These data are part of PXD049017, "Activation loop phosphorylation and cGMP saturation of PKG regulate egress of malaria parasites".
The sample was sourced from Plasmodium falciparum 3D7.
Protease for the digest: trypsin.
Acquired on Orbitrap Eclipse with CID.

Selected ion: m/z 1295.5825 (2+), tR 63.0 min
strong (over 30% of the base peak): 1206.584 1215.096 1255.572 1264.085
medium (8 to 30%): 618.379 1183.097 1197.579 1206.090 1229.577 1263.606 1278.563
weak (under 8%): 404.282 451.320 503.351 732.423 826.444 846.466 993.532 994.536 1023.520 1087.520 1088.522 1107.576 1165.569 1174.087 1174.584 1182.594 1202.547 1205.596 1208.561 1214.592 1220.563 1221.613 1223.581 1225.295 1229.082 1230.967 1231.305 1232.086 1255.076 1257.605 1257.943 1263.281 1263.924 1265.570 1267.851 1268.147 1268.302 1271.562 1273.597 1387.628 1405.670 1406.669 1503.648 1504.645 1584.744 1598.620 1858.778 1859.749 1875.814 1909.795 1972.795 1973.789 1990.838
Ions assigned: [(451.32, "y1 +K(tmtpro)"), (826.44, "y4 +NNM(ox)"), (1087.52, "y6 +M(ox)N"), (1202.55, "y7 +D"), (1972.80, "y13"), (404.28, "b1 +(tmtpro)-V"), (503.35, "b2 +V"), (618.38, "b3 +D"), (732.42, "b4 +N"), (846.47, "b5 +N"), (993.53, "b6 +F"), (1107.58, "b7 +N"), (1221.61, "b8 +N"), (1503.65, "b10 +S(ph)D"), (1023.52, "y6-CH4SO"), (1271.56, "y8-H3PO4"), (1405.67, "b10-H3PO4"), (994.54, "b6+i"), (1088.52, "y6+i"), (1406.67, "b10-H3PO4+i"), (1504.65, "b10+i")]
Possible identities: {"(tmtpro)-VVDNNFNNS(ph)DM(ox)NNNM(ox)K(tmtpro)": 0.90}
Modified residues: a TMTpro tag on the N-terminus, phosphorylation on S9, oxidation on M11, oxidation on M15 and a TMTpro tag on K16; Chemical formula: C90[13C]14H167N26[15N]4O40PS2; Calculated mass: 2589.1486 Da; Organism: Plasmodium falciparum; Measured neutral mass: 2589.150 Da